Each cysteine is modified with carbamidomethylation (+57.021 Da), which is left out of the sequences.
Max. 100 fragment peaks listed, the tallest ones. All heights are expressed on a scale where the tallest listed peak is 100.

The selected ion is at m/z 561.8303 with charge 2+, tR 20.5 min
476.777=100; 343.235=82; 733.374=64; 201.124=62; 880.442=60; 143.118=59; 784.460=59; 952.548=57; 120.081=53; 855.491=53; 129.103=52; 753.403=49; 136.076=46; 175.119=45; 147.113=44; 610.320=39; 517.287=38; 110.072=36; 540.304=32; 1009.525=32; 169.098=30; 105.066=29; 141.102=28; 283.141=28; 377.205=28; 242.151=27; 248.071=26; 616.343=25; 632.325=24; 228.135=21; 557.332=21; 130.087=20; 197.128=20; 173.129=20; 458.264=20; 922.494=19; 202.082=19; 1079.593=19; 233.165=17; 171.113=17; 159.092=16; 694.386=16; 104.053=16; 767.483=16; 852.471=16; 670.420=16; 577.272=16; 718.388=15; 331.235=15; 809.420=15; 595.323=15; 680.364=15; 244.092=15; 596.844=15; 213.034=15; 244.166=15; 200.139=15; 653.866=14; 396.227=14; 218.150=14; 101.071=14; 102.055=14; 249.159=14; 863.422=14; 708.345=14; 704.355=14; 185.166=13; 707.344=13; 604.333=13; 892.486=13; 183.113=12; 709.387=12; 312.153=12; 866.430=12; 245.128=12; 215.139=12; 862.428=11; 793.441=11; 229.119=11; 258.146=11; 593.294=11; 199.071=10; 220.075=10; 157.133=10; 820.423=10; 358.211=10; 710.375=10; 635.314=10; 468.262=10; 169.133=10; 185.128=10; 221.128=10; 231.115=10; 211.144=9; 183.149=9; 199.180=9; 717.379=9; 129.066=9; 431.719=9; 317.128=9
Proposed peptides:
* GLPANLVDPVK (prob. 99%)
Chemical formula: C51H87N13O15 | Precursor mass error: +1.4 ppm | Cleavages seen: 8 of 10 | Residues the ladder does not order: G1-L2, P9-V10
Fragment matches: 476.777: y9^2; 343.235: y3; 143.118: a2; 784.460: y7; 952.548: y9; 855.491: y8; 129.103: y1-H2O; 147.113: y1; 610.320: int PANLVD; 540.304: y5-NH3; 283.141: int PAN; 557.332: y5; 130.087: y1-NH3; 458.264: y4; 171.113: b2; 670.420: y6; 396.227: int LPAN; 312.153: int VDP; 468.262: y9-NH3^2

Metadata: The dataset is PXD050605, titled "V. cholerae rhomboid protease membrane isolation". Taxonomy: Vibrio cholerae O1 biovar El Tor str. N16961. Experimental condition: strain: N16961; material: membrane fraction; fraction: gel band 10. Enzyme: trypsin. Spectrometer: Orbitrap Fusion Lumos.